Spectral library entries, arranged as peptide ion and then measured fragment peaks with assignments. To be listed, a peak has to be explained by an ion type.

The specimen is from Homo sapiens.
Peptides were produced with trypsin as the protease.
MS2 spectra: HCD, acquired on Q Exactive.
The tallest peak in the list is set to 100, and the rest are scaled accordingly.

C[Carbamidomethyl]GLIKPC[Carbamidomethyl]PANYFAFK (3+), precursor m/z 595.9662
120.08	80	F immonium
129.10	100	y1-H2O
136.08	22	Y immonium
218.06	29	b2
331.14	44	b3
512.29	20	y4
589.96	31	parent-H2O+++
671.83	42	y11++
789.39	28	y6
813.42	27	y14++
957.48	89	y8
1214.57	37	y10
1215.57	39	y10 iso1
Reliability: almost certain

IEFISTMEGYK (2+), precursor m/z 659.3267
102.06	4	E immonium
120.08	38	F immonium
129.10	11	y1-H2O
130.09	3	y1-NH3
136.08	7	Y immonium
147.11	8	y1
173.13	4	int(IS-CO)
183.11	2	int(IS-H2O)
189.09	7	int(ST)
201.12	10	int(IS)
215.14	73	a2
233.17	23	int(FI-CO)
243.13	100	b2
249.12	3	int(EF-CO)
261.16	7	int(FI)
277.12	4	int(EF)
367.20	11	y3
390.20	37	b3
475.29	3	a4
496.25	3	y4
503.28	3	b4
627.28	4	y5
815.36	76	y7
928.45	35	y8
1075.52	79	y9
1187.54	3	y10-NH3
1204.56	17	y10
Reliability: almost certain

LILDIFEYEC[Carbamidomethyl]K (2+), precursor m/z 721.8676
102.06	3	E immonium
120.08	16	F immonium
129.10	9	y1-H2O
136.08	5	Y immonium
147.11	5	y1
199.18	100	a2
201.12	18	int(LD-CO)
227.18	66	b2
229.12	11	int(LD)
233.16	3	int(IF-CO)
261.16	2	int(IF)
307.14	17	y2
340.26	4	b3
342.20	11	int(ILD)
418.17	2	y3-H2O
436.18	3	y3
455.29	18	b4
505.23	3	int(DIFE)
599.25	18	y4
728.29	13	y5
875.36	34	y6
988.45	19	y7
1103.47	31	y8
1216.56	56	y9
Reliability: almost certain

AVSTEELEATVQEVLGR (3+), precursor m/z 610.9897
143.12	49	a2
171.11	25	b2
232.14	26	y2
342.20	28	y6-H2O++
345.23	25	y3
444.29	26	y4
447.17	10	int(STEE)
573.34	61	y5
684.37	11	y6-NH3
701.40	100	y6
800.46	23	y7
859.41	10	b8
972.54	21	y9
Reliability: almost certain